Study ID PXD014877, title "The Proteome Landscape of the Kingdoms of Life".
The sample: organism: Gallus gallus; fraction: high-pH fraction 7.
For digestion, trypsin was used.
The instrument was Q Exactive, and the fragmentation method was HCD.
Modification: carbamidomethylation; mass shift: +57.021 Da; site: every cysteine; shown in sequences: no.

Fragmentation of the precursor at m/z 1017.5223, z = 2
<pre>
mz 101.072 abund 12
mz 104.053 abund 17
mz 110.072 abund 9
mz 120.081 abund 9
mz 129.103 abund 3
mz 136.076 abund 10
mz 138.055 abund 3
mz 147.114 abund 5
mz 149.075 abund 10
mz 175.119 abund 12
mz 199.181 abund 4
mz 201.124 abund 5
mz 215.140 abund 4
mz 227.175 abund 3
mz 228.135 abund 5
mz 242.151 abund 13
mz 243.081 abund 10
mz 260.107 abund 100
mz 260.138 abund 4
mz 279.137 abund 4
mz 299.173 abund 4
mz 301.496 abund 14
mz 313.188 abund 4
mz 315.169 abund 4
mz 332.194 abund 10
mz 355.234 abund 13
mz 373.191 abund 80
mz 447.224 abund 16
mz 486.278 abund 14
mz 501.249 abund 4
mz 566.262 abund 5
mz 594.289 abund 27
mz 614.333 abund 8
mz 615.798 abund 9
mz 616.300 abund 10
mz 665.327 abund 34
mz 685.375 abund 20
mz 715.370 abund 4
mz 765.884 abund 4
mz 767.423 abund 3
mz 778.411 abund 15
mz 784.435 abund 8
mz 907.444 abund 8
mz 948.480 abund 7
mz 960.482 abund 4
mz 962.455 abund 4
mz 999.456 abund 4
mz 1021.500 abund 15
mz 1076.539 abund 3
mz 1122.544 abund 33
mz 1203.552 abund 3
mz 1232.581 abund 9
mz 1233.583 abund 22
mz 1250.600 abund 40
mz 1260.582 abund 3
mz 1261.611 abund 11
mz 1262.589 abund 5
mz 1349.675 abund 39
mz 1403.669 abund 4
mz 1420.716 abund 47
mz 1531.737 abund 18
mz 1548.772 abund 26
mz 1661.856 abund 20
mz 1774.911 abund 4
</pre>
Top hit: MQILQAVQTNELAFDNAK, 0.99
Modifications: none
Elemental formula: C88H144N24O29S
Precursor error: +2.4 ppm
Backbone bonds with an ion: 15 of 17
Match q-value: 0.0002
Measured neutral mass: 2033.030 Da
Peaks accounted for: b2 = 260.11, b3 = 373.19, y13 = 1420.72, y11 = 1250.60, y12 = 1349.68, y6 = 665.33, y10 = 1122.54, y5 = 594.29, y14 = 1548.77, y11-NH3 = 1233.58, y15 = 1661.86, b6 = 685.38, y14-NH3 = 1531.74, Imm-M = 104.05, y4 = 447.22, y7 = 778.41, y9 = 1021.50, b4 = 486.28, QIL internal = 355.23, QI internal = 242.15, Imm-Q = 101.07, y3 = 332.19, b2-NH3 = 243.08, y11-H2O = 1232.58, Imm-F = 120.08, b5 = 614.33, y8 = 907.44, b7 = 784.44, VQ internal = 228.14, y2-NH3 = 201.12, y1 = 147.11, QAV internal = 299.17, LQA internal = 313.19, IL-CO internal = 199.18, y13-NH3 = 1403.67, y14-H2O^2+ = 765.88, y16 = 1774.91, y3-NH3 = 315.17, IL internal = 227.18, y1-H2O = 129.10, b7-NH3 = 767.42